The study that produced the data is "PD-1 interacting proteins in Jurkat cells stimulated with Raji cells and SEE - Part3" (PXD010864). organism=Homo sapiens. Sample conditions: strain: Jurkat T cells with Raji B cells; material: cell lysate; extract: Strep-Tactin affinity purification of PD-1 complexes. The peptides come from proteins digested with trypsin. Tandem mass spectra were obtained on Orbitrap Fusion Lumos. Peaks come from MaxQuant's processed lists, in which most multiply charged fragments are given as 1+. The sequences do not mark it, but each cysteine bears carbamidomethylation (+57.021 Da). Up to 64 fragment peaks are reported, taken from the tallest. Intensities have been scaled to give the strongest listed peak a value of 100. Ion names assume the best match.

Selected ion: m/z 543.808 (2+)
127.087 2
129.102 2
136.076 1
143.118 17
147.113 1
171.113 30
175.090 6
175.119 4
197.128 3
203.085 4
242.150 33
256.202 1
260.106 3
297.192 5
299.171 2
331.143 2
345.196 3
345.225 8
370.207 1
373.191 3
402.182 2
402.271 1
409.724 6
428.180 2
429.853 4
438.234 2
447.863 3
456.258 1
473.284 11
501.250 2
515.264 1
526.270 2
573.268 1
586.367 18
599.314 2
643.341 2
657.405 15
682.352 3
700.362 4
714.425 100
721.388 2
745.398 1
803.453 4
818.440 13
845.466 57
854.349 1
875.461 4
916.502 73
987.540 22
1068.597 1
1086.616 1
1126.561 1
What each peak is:
y(1)	175.119
y(3)	345.225
y(4)	473.284
y(5)	586.367
y(6)	657.405
y(7)	714.425
y(8)	845.466
y(9)	916.502
y(10)	987.540
b(2)	171.113
b(3)	242.150
b(4)	373.191
b(6)	501.250
y(4)-NH3	456.258
a(2)	143.118
a(4)	345.196
precursor	1086.616
internal-AM-CO	175.090
internal-AM	203.085
internal-AMG	260.106
internal-LQG	299.171
internal-AAMG	331.143
internal-GALQ	370.207
Candidate sequences:
1) VAAMGALQGLR [very high, 99%]
Modifications: none
Intensity explained: 84%
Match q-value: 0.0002
From protein: Unconventional myosin-Ig (MYO1G, B0I1T2)
Protein's organism: Homo sapiens
Measured neutral mass: 1085.601 Da